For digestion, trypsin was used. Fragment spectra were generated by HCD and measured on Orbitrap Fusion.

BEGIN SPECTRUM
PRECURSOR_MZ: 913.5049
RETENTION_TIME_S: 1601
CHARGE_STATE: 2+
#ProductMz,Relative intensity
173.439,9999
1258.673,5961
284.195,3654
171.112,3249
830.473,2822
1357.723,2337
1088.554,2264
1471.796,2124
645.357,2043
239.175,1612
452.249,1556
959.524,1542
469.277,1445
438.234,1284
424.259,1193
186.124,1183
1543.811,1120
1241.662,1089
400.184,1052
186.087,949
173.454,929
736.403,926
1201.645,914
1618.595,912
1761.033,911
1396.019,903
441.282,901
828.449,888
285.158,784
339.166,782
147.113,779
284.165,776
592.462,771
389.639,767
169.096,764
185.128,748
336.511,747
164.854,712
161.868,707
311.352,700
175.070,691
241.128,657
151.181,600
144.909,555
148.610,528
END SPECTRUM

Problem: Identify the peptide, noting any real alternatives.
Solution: VALANVGLEEGKGNDLVK
Match confidence: 99%
Lower-ranked matches: none

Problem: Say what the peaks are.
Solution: y12+ at 1258.67, b3+ at 284.20, b2+ at 171.11, y8+ at 830.47, y13+ at 1357.72, y10+ at 1088.55, y14+ at 1471.80, y6+ at 645.36, b5-NH3+ at 452.25, y9+ at 959.52, b5+ at 469.28, GK internal at 186.12, GNDL internal at 400.18, AN internal at 186.09, y14++ at 736.40, y11+ at 1201.65, a5+ at 441.28, y16++ at 828.45, ANV internal at 285.16, y1+ at 147.11, AL internal at 185.13